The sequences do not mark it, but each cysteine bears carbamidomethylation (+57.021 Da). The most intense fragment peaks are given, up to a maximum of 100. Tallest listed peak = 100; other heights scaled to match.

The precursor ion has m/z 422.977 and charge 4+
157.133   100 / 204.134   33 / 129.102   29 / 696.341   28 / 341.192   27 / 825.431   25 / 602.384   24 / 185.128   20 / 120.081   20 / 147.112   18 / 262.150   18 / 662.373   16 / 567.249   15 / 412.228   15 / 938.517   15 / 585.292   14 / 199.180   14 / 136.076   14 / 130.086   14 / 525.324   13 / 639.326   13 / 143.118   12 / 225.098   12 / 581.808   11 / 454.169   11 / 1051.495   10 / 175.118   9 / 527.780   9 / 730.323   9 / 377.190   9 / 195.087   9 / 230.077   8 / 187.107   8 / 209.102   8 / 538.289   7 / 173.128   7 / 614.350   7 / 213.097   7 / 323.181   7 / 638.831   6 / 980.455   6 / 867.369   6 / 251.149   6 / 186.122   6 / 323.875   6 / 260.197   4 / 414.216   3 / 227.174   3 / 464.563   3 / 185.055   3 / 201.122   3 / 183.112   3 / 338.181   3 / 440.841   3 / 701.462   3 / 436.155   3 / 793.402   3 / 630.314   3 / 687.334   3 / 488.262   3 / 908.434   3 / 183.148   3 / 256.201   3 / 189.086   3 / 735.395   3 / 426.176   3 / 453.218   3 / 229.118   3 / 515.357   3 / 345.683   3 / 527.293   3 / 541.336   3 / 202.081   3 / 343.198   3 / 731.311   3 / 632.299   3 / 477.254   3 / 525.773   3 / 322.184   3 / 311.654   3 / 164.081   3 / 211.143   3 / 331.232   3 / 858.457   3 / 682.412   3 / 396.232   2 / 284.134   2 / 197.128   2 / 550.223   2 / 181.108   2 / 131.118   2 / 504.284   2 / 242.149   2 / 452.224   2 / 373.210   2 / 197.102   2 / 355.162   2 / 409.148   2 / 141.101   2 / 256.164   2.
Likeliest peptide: ALLN[+0.9840]NSHLYHLAHGK (likely, 65%); or ALLNN[+0.9840]SHLYHLAHGK (long shot, 35%)
Same sequence; the site is what is uncertain.
Neutral mass: 1687.879 Da
Peak labels, assuming the first: 129.102 -> y1-H2O; 130.086 -> y1-NH3; 136.076 -> immonium Y; 147.112 -> y1; 157.133 -> a2; 181.108 -> int. AH-CO; 185.128 -> b2; 186.122 -> y2-H2O; 187.107 -> y2-NH3; 195.087 -> int. HG; 197.102 -> int. SH-CO; 199.180 -> int. LL-CO; 201.122 -> int. LN[+0.9840]-CO; 202.081 -> int. NS; 204.134 -> y2; 209.102 -> int. AH; 225.098 -> int. SH; 227.174 -> int. LL; 229.118 -> int. LN[+0.9840]; 230.077 -> int. N[+0.9840]N; 251.149 -> int. HL; 322.184 -> int. HLA; 323.181 -> y6-NH3²⁺; 338.181 -> int. SHL; 341.192 -> y3; 412.228 -> y4; 414.216 -> int. HLY; 452.224 -> int. NSHL; 454.169 -> int. N[+0.9840]NSH; 464.563 -> y12³⁺; 527.293 -> int. LYHL; 538.289 -> y9²⁺; 581.808 -> y10²⁺; 638.831 -> y11²⁺; 639.326 -> b11²⁺; 662.373 -> y6; 687.334 -> y12-H2O²⁺; 696.341 -> y12²⁺; 825.431 -> y7; 938.517 -> y8

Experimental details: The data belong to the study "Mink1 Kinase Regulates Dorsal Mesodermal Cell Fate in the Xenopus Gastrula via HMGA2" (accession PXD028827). Biological source: Xenopus tropicalis. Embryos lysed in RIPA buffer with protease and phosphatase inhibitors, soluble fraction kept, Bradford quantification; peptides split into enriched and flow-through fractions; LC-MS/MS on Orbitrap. Experimental condition: material: whole embryo lysate, soluble fraction; genotype: wild type; treatment: uninjected control; time: stage 12. Recorded on LTQ Orbitrap Elite.